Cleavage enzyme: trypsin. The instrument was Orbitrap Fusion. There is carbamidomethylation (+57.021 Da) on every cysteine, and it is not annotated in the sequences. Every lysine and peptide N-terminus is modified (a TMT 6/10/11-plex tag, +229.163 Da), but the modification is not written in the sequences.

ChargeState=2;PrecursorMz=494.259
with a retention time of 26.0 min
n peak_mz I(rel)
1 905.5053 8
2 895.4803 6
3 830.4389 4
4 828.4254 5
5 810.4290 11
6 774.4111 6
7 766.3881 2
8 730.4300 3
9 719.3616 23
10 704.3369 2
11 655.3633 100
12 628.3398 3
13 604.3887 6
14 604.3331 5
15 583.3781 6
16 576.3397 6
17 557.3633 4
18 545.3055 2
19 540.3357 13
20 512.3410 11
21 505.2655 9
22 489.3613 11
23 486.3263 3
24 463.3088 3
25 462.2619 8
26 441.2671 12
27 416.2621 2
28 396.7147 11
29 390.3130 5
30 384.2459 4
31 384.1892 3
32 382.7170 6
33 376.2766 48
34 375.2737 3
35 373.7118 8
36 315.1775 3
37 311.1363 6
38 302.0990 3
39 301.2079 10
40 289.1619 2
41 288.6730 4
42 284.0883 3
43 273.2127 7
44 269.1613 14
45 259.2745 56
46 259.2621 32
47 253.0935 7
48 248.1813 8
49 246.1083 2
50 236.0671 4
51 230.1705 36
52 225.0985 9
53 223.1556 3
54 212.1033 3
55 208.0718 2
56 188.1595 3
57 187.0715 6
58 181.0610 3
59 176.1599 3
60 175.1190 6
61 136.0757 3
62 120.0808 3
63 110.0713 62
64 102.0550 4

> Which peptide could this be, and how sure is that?
AM[+15.9949]GVDHI, probability 0.95

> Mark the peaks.
b5-CH4SO (655.3633) | imm. H (110.0713) | tag ion (230.1705) | b5 (719.3616) | y2 (269.1613) | b4-CH4SO (540.3357) | b3-CH4SO (441.2671) | b1 (301.2079) | b3 (505.2655) | precursor-CH4SO++ (462.2619) | a1 (273.2127) | a4 (576.3397) | b4 (604.3331) | b2-CH4SO (384.2459) | y3 (384.1892)

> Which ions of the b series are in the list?
b1, b3, b4 and b5.

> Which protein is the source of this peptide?
Isochorismate synthase DhbC (dhbC, P45744), residues 392 to 398.

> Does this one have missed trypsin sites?
Missed cleavages: none.

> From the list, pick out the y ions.
y2 and y3.